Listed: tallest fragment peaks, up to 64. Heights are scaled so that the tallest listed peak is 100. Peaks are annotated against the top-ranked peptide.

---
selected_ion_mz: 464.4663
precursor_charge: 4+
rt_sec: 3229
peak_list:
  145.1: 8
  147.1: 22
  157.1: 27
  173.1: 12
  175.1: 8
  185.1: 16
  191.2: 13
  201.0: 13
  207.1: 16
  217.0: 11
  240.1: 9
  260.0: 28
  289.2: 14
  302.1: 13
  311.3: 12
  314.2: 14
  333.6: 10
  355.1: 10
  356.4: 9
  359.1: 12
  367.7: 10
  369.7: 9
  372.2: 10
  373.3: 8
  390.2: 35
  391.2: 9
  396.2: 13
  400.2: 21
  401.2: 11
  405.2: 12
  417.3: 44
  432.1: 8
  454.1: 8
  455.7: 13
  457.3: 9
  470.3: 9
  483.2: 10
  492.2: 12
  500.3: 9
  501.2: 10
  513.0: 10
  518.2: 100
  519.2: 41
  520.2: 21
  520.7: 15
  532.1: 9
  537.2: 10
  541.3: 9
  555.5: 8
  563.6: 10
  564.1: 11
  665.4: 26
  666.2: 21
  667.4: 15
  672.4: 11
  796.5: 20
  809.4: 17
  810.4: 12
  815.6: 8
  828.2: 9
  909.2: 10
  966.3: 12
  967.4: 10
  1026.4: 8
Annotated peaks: y4 at 518.2 | y3 at 417.3 | y4 M+1 at 519.2 | y5 at 665.4 | y1 at 147.1 | y3-NH3 at 400.2 | y7 at 809.4 | b2-H2O at 201.0 | y7^2 at 405.2 | y4-H2O at 500.3
Proposed peptide: M(+15.99)AYREYTDGSFTNRK
Conf.: about even, 60%
Competing matches: KM(+15.99)AYREYTDGSFTNR (about even, 40%)
Precursor neutral mass: 1853.836 Da

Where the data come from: Species of origin: Mus musculus. The protease used was trypsin. Fragments were measured at unit resolution, so match them within 0.5 m/z.